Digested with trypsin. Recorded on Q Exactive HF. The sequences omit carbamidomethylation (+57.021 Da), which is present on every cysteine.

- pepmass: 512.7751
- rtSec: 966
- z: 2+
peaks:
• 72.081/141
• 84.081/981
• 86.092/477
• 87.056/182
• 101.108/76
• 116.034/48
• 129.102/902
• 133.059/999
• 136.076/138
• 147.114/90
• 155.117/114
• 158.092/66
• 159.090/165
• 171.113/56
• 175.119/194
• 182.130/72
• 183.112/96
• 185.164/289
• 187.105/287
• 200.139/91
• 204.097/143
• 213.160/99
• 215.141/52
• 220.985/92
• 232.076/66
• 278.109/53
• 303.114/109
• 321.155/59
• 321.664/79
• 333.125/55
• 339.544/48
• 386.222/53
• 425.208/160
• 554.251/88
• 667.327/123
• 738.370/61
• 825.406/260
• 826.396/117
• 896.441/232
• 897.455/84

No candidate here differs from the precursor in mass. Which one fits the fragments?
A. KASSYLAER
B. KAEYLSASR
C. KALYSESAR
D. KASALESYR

D, peptide KASALESYR.

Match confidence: secure
Ions assigned: immonium K-NH3 at 84.08 | a1+ at 101.11 | immonium Y at 136.08 | y1-NH3+ at 158.09 | y1+ at 175.12 | b2-H2O+ at 182.13 | b2-NH3+ at 183.11 | b2+ at 200.14 | y2-NH3+ at 321.16 | y3+ at 425.21 | y4+ at 554.25 | y5+ at 667.33 | y6+ at 738.37 | y7+ at 825.41 | y8+ at 896.44